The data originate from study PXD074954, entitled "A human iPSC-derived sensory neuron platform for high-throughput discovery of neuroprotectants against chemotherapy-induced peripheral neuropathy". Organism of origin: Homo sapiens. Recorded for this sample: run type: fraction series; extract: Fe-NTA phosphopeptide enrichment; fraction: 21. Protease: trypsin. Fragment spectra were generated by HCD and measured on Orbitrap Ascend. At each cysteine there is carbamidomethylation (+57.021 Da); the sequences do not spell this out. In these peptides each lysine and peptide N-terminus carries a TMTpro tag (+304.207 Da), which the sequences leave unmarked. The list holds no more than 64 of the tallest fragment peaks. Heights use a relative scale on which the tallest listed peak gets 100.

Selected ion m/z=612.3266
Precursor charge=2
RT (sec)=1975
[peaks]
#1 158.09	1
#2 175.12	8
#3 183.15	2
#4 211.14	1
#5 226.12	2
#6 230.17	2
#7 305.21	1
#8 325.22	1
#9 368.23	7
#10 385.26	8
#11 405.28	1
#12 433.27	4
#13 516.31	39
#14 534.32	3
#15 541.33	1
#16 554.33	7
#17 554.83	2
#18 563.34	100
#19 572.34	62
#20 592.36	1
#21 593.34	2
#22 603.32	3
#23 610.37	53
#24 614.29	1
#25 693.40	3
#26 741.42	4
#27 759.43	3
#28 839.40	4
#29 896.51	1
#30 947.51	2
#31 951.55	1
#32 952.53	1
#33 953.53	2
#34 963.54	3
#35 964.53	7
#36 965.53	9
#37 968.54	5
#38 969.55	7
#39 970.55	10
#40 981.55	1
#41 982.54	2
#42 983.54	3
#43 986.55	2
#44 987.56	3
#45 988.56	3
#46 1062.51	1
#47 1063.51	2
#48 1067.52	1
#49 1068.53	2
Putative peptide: QT[Phospho]PQPLR, almost certain, 98%
Mods: phosphorylation on T2
Formula: C44[13C]7H88N13[15N]2O17P
Monoisotopic mass: 1222.6396 Da
Precursor mass error: -0.8 ppm
Bond coverage: 4 of 6
Protein match: Rho GTPase-activating protein 21 (ARHGAP21, Q5T5U3)
Position in protein: 746-752
Neutral mass: 1222.639 Da
Order not shown by the fragments: P3-Q4, P5-L6
Fragment ions:
- prec-H3PO4^2+, 563.34
- y5, 610.37
- b2-H3PO4, 516.31
- y1, 175.12
- y3, 385.26
- y3-NH3, 368.23
- b1, 433.27
- b4-H3PO4, 741.42
- b4, 839.40
- y6-H3PO4, 693.40
- prec-H2O^2+, 603.32
- internal PL-CO, 183.15
- y5-NH3, 593.34
- internal PQ, 226.12
- internal PL, 211.14
- b6-H3PO4, 951.55
- a1, 405.28
- cleaved tag, 305.21
- b2, 614.29
- y1-NH3, 158.09